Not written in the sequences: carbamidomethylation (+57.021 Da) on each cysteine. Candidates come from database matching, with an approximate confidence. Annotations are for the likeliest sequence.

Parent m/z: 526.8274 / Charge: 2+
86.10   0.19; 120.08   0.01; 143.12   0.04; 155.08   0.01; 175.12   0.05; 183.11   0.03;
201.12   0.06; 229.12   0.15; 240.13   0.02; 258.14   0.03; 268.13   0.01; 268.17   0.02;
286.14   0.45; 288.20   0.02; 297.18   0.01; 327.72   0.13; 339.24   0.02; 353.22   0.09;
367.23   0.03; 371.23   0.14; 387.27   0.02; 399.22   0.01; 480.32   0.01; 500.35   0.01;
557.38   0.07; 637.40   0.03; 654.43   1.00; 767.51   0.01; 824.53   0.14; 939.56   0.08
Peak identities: [(86.10, "imm L/I"), (155.08, "PG internal"), (175.12, "y1"), (201.12, "a2"), (229.12, "b2"), (258.14, "a3"), (268.13, "b3-H2O"), (268.17, "GLP internal"), (286.14, "b3"), (288.20, "y2"), (327.72, "y6²⁺"), (367.23, "PGLV internal"), (371.23, "a4"), (387.27, "y3"), (399.22, "b4"), (480.32, "PGLVL internal"), (500.35, "y4"), (557.38, "y5"), (637.40, "y6-NH3"), (654.43, "y6"), (767.51, "y7"), (824.53, "y8"), (939.56, "y9")]
Proposed peptides:
1. LDGLPGLVLR | 99%
Chemical formula: C48H85N13O13 | Monoisotopic mass: 1051.6390 Da | Error: +1.2 ppm | Matched intensity: 92% | Bonds covered: 9 of 9 | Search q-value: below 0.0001 | Neutral mass: 1051.640 Da | Order not fixed by the main ion series: none

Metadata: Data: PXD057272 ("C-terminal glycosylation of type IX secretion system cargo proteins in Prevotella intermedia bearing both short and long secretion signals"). The material is from Prevotella intermedia ATCC 25611 = DSM 20706. Sample details: strain: ATCC 25611; medium: brain-heart infusion and tryptic soy broth with hemin, vitamin K and cysteine; time: 24 h growth. For digestion, trypsin was used. Instrument | Orbitrap Fusion Lumos.